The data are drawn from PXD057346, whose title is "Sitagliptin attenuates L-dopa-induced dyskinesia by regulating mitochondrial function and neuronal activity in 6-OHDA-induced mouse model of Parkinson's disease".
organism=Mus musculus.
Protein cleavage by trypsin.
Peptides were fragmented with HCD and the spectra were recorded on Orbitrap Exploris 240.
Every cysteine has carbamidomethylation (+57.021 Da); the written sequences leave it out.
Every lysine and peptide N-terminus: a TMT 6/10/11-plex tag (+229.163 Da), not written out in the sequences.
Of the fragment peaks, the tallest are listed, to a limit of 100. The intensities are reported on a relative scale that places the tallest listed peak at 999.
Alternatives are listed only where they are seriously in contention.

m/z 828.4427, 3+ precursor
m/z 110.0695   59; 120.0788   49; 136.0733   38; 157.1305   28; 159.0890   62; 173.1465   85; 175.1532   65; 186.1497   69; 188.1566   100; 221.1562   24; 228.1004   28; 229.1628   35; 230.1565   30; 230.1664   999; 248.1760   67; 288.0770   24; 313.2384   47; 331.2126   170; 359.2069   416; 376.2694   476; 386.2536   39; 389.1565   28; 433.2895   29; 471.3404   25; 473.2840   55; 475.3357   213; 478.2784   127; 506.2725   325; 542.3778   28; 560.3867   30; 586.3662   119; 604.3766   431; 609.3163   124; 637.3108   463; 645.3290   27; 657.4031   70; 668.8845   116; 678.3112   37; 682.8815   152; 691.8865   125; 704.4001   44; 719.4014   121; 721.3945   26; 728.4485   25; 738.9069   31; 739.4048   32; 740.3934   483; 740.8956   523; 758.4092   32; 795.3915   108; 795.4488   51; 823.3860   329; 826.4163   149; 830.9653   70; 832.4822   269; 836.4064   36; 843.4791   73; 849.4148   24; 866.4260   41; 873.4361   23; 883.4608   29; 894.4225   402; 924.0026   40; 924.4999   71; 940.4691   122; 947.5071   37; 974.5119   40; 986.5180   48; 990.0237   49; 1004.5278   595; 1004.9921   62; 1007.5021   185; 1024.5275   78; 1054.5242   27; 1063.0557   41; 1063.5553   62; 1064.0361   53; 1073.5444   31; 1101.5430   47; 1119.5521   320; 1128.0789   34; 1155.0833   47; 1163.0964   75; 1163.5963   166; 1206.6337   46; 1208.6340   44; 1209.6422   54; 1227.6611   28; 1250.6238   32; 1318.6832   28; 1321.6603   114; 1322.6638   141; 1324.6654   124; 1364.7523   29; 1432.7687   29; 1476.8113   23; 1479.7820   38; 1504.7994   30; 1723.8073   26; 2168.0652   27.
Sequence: EFMWALKN(+0.98)GDLDEVK
Confidence: 99%
Mods: deamidation on N8
Molecular formula: C105[13C]12H182N21[15N]3O32S
Error: -13.0 ppm
Bond coverage: 14 of 14
Source protein: Myotrophin (Mtpn, P62774)
Species: Mus musculus
Measured neutral mass: 2482.306 Da
Stretches of unproven order: none
Marked peaks: 120.0788 -> Imm-F, 159.0890 -> Imm-W, 230.1664 -> cleaved tag, 288.0770 -> int(N(+0.98)GD), 331.2126 -> a1, 359.2069 -> b1, 376.2694 -> y1, 389.1565 -> int(MWA), 471.3404 -> int(LK), 473.2840 -> int(KN(+0.98)), 475.3357 -> y2, 478.2784 -> a2, 506.2725 -> b2, 542.3778 -> int(ALK), 586.3662 -> y3-H2O, 604.3766 -> y3, 609.3163 -> a3, 637.3108 -> b3, 645.3290 -> int(KN(+0.98)GD), 657.4031 -> int(ALKN(+0.98)), 682.8815 -> b7²⁺, 719.4014 -> y4, 728.4485 -> int(WALK), 738.9069 -> y9²⁺, 739.4048 -> y9²⁺+i, 740.3934 -> b8²⁺, 740.8956 -> b8²⁺+i, 795.3915 -> a4, 795.4488 -> y10²⁺, 823.3860 -> b4, 826.4163 -> b10²⁺, 830.9653 -> y11²⁺, 832.4822 -> y5, 866.4260 -> a5, 894.4225 -> b5, 924.0026 -> y12²⁺, 924.4999 -> y12²⁺+i, 940.4691 -> b12²⁺, 947.5071 -> y6, 986.5180 -> y7-H2O, 1004.5278 -> y7, 1004.9921 -> b13²⁺, 1007.5021 -> b6, 1054.5242 -> b14²⁺, 1063.0557 -> y14²⁺, 1063.5553 -> y14²⁺+i, 1101.5430 -> y8-H2O, 1119.5521 -> y8, 1364.7523 -> b7, 1476.8113 -> y9, 1479.7820 -> b8